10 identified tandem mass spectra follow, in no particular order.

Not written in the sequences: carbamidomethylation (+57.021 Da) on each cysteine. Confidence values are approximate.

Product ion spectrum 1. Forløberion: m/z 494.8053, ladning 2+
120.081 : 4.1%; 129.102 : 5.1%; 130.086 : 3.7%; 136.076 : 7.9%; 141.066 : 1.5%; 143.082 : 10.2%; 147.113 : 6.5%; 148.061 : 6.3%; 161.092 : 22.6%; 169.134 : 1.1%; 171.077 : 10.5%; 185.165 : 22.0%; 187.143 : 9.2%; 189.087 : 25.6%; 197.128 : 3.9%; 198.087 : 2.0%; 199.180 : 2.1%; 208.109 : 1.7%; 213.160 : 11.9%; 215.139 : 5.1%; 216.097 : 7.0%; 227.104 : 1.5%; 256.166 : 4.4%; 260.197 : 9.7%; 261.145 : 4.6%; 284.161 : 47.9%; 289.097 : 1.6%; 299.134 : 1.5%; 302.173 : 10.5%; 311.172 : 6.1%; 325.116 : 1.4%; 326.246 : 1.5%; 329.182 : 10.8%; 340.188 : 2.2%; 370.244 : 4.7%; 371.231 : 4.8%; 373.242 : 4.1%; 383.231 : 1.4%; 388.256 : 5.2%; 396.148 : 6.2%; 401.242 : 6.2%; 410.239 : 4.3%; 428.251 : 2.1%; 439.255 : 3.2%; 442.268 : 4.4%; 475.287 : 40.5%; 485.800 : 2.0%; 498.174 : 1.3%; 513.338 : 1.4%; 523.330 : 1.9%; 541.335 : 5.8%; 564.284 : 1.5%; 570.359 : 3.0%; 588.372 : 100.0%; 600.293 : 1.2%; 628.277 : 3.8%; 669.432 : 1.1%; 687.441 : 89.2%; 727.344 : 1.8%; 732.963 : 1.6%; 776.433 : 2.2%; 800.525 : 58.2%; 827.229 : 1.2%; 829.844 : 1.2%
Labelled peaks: y1 +K at 147.113; y2 +L at 260.197; y3 +Q at 388.256; y4 +S at 475.287; y5 +L at 588.372; y6 +V at 687.441; y7 +L at 800.525; b2 +ST at 189.087; b3 +L at 302.173; b4 +V at 401.242; y1-H2O at 129.102; y1-NH3 at 130.086; y3-H2O at 370.244; y3-NH3 at 371.231; y5-H2O at 570.359; y6-H2O at 669.432; b2-H2O at 171.077; b3-H2O at 284.161; b4-H2O at 383.231; a2 at 161.092; a4 at 373.242; parent-H2O^2 at 485.800; int LV-CO at 185.165; int TL-CO at 187.143; int TL-H2O at 197.128; int SQ-H2O at 198.087; int LV at 213.160; int TL at 215.139; int SQ at 216.097; int LSQ-H2O at 311.172; int LVL at 326.246; int LSQ at 329.182; int VLSQ at 428.251; int LSQL at 442.268
Call: STLVLSQLK
ID confidence: high, 99%
Not ruled out: nothing close
Monoisotopic mass: 987.5964 Da
Precursor mass error: -0.4 ppm
Share of listed intensity explained: 86%
Backbone bonds with an ion: 7 of 8
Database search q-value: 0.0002
Order not fixed by the main ion series: S1-T2

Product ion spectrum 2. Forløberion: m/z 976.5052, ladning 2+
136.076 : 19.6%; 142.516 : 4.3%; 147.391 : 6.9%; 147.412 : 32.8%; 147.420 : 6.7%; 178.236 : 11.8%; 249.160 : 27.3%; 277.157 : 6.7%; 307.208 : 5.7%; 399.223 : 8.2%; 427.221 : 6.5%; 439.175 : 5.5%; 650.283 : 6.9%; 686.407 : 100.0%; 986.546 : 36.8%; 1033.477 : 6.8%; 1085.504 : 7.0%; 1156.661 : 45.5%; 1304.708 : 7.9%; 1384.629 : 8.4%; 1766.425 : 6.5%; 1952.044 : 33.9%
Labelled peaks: y6 at 686.407; y9 +SNV at 986.546; y11 +GL at 1156.661; b2 +LY at 277.157; a2 at 249.160; int PTDL at 427.221; imm(Y) at 136.076
Call: LYEENFGLSNVPTDLIK
ID confidence: fairly high, 90%
Not ruled out: nothing close
Monoisotopic mass: 1950.9939 Da
Precursor mass error: +1.0 ppm
Share of listed intensity explained: 60%
Backbone bonds with an ion: 4 of 16
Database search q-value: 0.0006
Order not fixed by the main ion series: L1-Y2, E3-F6, G7-L8, S9-V11, P12-K17

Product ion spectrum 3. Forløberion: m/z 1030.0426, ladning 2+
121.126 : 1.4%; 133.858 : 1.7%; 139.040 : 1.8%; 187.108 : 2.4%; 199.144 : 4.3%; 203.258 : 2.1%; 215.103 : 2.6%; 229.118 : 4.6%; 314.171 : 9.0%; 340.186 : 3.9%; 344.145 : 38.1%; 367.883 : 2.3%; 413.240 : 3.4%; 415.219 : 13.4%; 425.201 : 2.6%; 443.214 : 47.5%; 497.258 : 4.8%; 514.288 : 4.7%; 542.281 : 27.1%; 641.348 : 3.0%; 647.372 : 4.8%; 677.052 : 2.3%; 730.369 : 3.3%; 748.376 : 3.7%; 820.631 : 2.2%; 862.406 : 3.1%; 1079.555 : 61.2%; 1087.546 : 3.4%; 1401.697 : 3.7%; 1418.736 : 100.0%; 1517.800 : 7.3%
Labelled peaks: y6 at 647.372; y10 at 1079.555; y13 +PEI at 1418.736; y14 +V at 1517.800; b2 +VE at 229.118; b3 +D at 344.145; b4 +V at 443.214; b5 +V at 542.281; b6 +V at 641.348; y13-NH3 at 1401.697; b4-H2O at 425.201; a4 at 415.219; a5 at 514.288; int DV-CO at 187.108; int VV at 199.144; int DV at 215.103; int DVV at 314.171; int PEI at 340.186; int DVVV at 413.240
Call: VEDVVVPEIPGMFTTLNAK
ID confidence: fairly high, 90%
Not ruled out: nothing close
Monoisotopic mass: 2058.0707 Da
Precursor mass error: -0.0 ppm
Share of listed intensity explained: 91%
Backbone bonds with an ion: 7 of 18
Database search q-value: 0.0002
Order not fixed by the main ion series: V1-E2, P7-I9, P10-F13, T14-K19

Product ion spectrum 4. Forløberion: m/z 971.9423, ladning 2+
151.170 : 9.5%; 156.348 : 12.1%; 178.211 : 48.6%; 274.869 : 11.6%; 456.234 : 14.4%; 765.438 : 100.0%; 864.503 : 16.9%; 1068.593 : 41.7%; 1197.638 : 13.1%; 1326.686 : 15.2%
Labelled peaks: y4 at 456.234; y7 +PVI at 765.438; y8 +V at 864.503; y10 +GF at 1068.593; y11 +E at 1197.638; y12 +E at 1326.686
Call: QDDEEEEGFVPVISHGR
ID confidence: fairly high, 90%
Not ruled out: nothing close
Monoisotopic mass: 1941.8704 Da
Precursor mass error: -0.2 ppm
Share of listed intensity explained: 71%
Backbone bonds with an ion: 6 of 16
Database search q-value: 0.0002
Order not fixed by the main ion series: Q1-E5, G8-F9, P11-I13, S14-R17

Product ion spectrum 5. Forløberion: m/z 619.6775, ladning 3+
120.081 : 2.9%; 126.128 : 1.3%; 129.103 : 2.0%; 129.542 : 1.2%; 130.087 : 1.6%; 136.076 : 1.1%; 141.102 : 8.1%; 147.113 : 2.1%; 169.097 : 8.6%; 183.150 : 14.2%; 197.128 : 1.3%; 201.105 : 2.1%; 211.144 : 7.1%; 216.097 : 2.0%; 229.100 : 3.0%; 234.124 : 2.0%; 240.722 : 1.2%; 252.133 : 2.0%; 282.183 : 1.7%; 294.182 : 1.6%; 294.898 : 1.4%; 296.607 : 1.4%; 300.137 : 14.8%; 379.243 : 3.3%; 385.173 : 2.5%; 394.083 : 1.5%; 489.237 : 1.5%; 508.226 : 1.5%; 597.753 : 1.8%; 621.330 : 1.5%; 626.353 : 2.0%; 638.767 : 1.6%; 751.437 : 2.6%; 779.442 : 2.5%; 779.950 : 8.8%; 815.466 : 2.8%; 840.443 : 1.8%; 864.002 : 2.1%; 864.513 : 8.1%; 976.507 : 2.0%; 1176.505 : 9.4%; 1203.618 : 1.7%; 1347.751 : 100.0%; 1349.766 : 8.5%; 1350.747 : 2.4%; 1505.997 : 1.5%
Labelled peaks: y1 +K at 147.113; y2 +F at 294.182; y6 at 751.437; y7 +I at 864.513; y12 at 1347.751; y14^2 +PI at 779.442; b2 +MP at 229.100; b3 +A at 300.137; y1-H2O at 129.103; y1-NH3 at 130.087; a2 at 201.105; int PA-CO at 141.102; int PA at 169.097; int PI-CO at 183.150; int PI at 211.144; int API at 282.183; int PTGE at 385.173; imm(F) at 120.081
Call: MPAPIPTGEVIKDTLFK
ID confidence: fairly high, 90%
Not ruled out: nothing close
Monoisotopic mass: 1856.0118 Da
Precursor mass error: -0.6 ppm
Share of listed intensity explained: 72%
Backbone bonds with an ion: 7 of 16
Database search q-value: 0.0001
Order not fixed by the main ion series: M1-P2, P4-I5, P6-V10, K12-L15

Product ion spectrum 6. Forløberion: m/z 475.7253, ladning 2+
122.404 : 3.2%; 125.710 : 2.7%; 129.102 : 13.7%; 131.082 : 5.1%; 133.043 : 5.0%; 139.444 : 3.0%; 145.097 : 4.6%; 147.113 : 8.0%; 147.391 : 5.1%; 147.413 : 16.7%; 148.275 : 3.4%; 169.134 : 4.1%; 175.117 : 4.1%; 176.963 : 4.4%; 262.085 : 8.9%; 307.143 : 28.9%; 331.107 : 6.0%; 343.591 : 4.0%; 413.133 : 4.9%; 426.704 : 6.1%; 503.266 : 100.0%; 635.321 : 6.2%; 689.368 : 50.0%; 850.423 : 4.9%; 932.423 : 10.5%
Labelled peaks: y1 +K at 147.113; y2 +C at 307.143; y4 +PV at 503.266; y6 +SV at 689.368; b2 +TC at 262.085; y1-H2O at 129.102; b3-H2O at 331.107; imm(C(cam)) at 133.043
Call: TCSVPVCK
ID confidence: fairly high, 95%
Not ruled out: nothing close
Monoisotopic mass: 949.4361 Da
Precursor mass error: -0.1 ppm
Share of listed intensity explained: 70%
Backbone bonds with an ion: 4 of 7
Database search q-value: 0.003
Order not fixed by the main ion series: T1-C2, S3-V4, P5-V6

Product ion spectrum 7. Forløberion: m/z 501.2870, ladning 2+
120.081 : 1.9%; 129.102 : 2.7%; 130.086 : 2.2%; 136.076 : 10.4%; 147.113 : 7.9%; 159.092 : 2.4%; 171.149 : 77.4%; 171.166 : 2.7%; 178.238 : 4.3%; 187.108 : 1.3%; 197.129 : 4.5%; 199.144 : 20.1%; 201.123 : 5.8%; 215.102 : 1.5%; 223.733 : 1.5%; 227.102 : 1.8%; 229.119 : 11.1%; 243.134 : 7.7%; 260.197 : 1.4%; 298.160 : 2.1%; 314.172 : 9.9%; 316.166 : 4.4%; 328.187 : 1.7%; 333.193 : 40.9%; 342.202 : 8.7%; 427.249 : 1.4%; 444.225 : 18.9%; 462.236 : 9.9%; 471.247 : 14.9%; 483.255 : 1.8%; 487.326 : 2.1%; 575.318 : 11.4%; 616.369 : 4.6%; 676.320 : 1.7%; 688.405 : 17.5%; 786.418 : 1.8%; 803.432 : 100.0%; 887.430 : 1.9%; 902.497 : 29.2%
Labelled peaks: y1 +K at 147.113; y2 +W at 333.193; y3 +E at 462.236; y4 +L at 575.318; y5 +L at 688.405; y6 +D at 803.432; y7 +V at 902.497; b2 +VV at 199.144; b3 +D at 314.172; y1-H2O at 129.102; y1-NH3 at 130.086; y2-NH3 at 316.166; y3-H2O at 444.225; a2 at 171.149; int VD-CO at 187.108; int DL-CO at 201.123; int VD at 215.102; int DL at 229.119; int LE at 243.134; int VDL at 328.187; int DLL at 342.202; int DLLE at 471.247; imm(W) at 159.092
Call: VVDLLEWK
ID confidence: high, 99%
Not ruled out: nothing close
Monoisotopic mass: 1000.5593 Da
Precursor mass error: +0.1 ppm
Share of listed intensity explained: 90%
Backbone bonds with an ion: 7 of 7
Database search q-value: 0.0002
Order not fixed by the main ion series: none

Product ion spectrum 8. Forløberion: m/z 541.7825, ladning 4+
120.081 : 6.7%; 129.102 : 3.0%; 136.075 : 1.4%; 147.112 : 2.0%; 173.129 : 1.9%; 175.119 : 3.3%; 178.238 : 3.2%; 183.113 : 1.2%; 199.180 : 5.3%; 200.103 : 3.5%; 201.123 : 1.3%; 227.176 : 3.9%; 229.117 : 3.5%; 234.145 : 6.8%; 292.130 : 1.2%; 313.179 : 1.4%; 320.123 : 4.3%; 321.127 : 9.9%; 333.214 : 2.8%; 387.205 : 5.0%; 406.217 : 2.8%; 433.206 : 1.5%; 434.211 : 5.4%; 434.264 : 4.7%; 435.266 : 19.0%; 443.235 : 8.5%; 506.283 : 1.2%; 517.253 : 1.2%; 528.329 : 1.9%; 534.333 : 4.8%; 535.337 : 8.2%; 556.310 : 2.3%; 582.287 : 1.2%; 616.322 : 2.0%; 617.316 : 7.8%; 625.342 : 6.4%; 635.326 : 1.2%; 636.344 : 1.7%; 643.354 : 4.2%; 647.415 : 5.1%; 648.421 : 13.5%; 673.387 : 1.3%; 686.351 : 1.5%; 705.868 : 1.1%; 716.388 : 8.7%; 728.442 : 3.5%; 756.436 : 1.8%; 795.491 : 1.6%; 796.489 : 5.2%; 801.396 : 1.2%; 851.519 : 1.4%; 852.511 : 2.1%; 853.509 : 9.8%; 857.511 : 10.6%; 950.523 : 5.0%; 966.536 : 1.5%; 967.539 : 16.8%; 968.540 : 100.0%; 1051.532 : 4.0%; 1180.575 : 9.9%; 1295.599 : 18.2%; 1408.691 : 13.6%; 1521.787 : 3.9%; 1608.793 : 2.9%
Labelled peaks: y1 +R at 175.119; y9 at 1051.532; y10 +E at 1180.575; y11 +D at 1295.599; y12 +L at 1408.691; y13 +L at 1521.787; y14 +S at 1608.793; b4 at 443.235; b6 +IS at 643.354; b7 +L at 756.436; b8^2 +L at 435.266; y6-NH3 at 686.351; b6-H2O at 625.342; b6-H2O^2 at 313.179; b8-H2O at 851.519; b9-H2O at 966.536; b9-NH3 at 967.539; a7 at 728.442; imm(F) at 120.081
Call: RATNISLLDESFNVSGERR
ID confidence: fairly high, 90%
Not ruled out: nothing close
Monoisotopic mass: 2163.1032 Da
Precursor mass error: -1.1 ppm
Share of listed intensity explained: 32%
Backbone bonds with an ion: 8 of 18
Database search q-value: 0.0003
Order not fixed by the main ion series: R1-N4, S11-R18

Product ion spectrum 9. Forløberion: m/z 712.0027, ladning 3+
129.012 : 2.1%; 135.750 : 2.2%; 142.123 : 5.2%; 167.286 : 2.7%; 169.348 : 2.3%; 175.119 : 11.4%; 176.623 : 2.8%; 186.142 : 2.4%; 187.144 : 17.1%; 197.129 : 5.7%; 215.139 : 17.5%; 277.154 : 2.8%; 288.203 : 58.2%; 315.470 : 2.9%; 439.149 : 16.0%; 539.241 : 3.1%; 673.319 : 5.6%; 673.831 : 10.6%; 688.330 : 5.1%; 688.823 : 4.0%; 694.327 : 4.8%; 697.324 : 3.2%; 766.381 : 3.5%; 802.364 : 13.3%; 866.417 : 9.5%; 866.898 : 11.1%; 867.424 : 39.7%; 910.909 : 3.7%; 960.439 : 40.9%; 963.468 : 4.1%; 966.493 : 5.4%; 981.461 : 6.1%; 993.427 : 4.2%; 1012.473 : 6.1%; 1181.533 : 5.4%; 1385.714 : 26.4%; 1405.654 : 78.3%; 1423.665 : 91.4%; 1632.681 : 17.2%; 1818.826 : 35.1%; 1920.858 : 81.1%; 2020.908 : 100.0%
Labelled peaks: y1 +R at 175.119; y2 +L at 288.203; y10^2 at 673.319; y12^2 +EE at 802.364; y14 +SQ at 1818.826; y15^2 +T at 960.439; y16 +T at 2020.908; b2 +IT at 215.139; b2-H2O at 197.129; a2 at 187.144
Call: ITTSQEEYRTYEETDLR
ID confidence: fairly high, 90%
Not ruled out: nothing close
Monoisotopic mass: 2132.9862 Da
Precursor mass error: +0.0 ppm
Share of listed intensity explained: 40%
Backbone bonds with an ion: 7 of 16
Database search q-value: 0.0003
Order not fixed by the main ion series: S4-Q5, Y8-D15

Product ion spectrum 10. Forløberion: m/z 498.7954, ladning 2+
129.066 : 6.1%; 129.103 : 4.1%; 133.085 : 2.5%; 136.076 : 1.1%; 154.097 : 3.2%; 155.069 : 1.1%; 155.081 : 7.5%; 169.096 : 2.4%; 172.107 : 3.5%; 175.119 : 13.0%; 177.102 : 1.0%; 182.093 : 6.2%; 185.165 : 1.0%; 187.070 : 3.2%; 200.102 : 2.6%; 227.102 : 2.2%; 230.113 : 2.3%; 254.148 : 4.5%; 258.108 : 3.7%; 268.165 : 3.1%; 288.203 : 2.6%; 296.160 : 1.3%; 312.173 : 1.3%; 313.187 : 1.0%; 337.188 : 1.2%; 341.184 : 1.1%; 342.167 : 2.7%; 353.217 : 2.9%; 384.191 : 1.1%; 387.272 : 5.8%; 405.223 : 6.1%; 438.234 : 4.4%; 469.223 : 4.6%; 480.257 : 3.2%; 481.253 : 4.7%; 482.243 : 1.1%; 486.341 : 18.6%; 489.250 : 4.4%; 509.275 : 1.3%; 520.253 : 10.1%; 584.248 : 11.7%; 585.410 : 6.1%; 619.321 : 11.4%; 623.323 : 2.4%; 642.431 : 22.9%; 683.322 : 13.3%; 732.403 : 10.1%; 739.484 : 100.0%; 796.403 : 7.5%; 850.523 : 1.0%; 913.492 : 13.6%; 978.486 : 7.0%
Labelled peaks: y1 +R at 175.119; y2 +L at 288.203; y3 +V at 387.272; y4 +V at 486.341; y5 +V at 585.410; y6 +G at 642.431; y7 +P at 739.484; b2 +AG at 129.066; b3 +E at 258.108; y8-H2O at 850.523; a3 at 230.113; int PG at 155.081; int GE at 187.070; int EP at 227.102; int PGV at 254.148; int PGVV at 353.217
Call: AGEPGVVVLR
ID confidence: high, 99%
Not ruled out: nothing close
Monoisotopic mass: 995.5764 Da
Precursor mass error: -0.1 ppm
Share of listed intensity explained: 56%
Backbone bonds with an ion: 8 of 9
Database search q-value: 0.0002
Order not fixed by the main ion series: A1-G2

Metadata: The study covers Spodoptera frugiperda and Trichoplusia ni. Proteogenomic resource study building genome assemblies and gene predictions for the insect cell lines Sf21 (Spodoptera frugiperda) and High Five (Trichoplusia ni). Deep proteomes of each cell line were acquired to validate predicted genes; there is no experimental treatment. Digest: trypsin. Processing: isotope clusters collapsed and converted to charge 1; other peaks left as measured.